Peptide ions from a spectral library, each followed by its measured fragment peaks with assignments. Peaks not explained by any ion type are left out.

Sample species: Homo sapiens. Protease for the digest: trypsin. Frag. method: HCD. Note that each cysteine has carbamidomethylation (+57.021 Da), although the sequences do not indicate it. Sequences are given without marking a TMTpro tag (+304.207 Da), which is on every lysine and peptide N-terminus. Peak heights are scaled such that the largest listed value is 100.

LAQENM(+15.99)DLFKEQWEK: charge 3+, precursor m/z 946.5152
add_peak(120.080, 8) = immonium F
add_peak(305.213, 25) = tag ion
add_peak(390.302, 10) = a1
add_peak(418.297, 27) = b1
add_peak(451.318, 34) = y1
add_peak(489.334, 15) = b2
add_peak(580.359, 11) = y2
add_peak(617.392, 16) = b3
add_peak(728.424, 3) = y6 2+
add_peak(746.434, 9) = b4
add_peak(766.439, 18) = y3
add_peak(801.958, 5) = y7 2+
add_peak(832.482, 4) = a5
add_peak(858.500, 7) = y8 2+
add_peak(860.477, 7) = b5
add_peak(894.498, 9) = y4
add_peak(925.181, 37) = p-CH4SO 3+
add_peak(925.515, 100) = p-CH4SO 3+ M+1
add_peak(940.515, 4) = p-H2O 3+
add_peak(972.518, 4) = b11 2+
add_peak(1005.533, 4) = y5-H2O
add_peak(1023.540, 12) = y5
add_peak(1058.540, 9) = b7-CH4SO
add_peak(1122.539, 7) = b7
add_peak(1171.628, 5) = b8-CH4SO
add_peak(1318.693, 3) = b9-CH4SO
P(correct): 99%

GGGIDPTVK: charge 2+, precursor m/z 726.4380
add_peak(305.213, 62) = tag ion
add_peak(451.318, 62) = y1
add_peak(550.389, 9) = y2
add_peak(561.369, 12) = a4
add_peak(589.361, 13) = b4
add_peak(704.387, 100) = b5
add_peak(748.486, 88) = y4
add_peak(902.492, 10) = b7
add_peak(1001.557, 18) = b8
P(correct): 95%